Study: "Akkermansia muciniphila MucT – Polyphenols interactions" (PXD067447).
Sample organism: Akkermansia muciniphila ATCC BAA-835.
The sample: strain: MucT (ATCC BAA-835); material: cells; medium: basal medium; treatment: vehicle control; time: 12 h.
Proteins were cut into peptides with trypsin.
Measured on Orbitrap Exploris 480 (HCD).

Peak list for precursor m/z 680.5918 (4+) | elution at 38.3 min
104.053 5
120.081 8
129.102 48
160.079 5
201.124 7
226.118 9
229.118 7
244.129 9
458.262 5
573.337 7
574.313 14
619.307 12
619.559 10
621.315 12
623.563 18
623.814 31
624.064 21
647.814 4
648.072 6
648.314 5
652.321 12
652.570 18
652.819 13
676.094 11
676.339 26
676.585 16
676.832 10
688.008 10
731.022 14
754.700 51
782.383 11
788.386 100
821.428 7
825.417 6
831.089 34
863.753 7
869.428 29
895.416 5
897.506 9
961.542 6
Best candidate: LDKTAEAEGWLRRFPMEDWVGGR [highly likely, 90%]
Elemental formula: C121H183N35O35S
Calculated monoisotopic mass: 2718.3337 Da
Mass error: +1.6 ppm
Bond coverage: 8 of 22
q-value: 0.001
Protein's organism: Akkermansia muciniphila
Observed mass: 2718.338 Da
Ion assignments:
  104.05 imm M
  120.08 imm F
  201.12 a2
  229.12 b2
  244.13 int. DK
  458.26 b4
  574.31 y5
  621.32 y15+++
  623.56 y21++++
  623.81 y21++++ iso1
  624.06 y21++++ iso2
  652.32 y22++++
  652.57 y22++++ iso1
  652.82 y22++++ iso2
  676.09 precursor-H2O++++
  676.34 precursor-NH3++++
  676.59 precursor-NH3++++ iso1
  676.83 precursor-NH3++++ iso2
  688.01 y17+++
  731.02 y18+++
  754.70 y19+++
  788.39 y20+++
  831.09 y21+++
  869.43 y22+++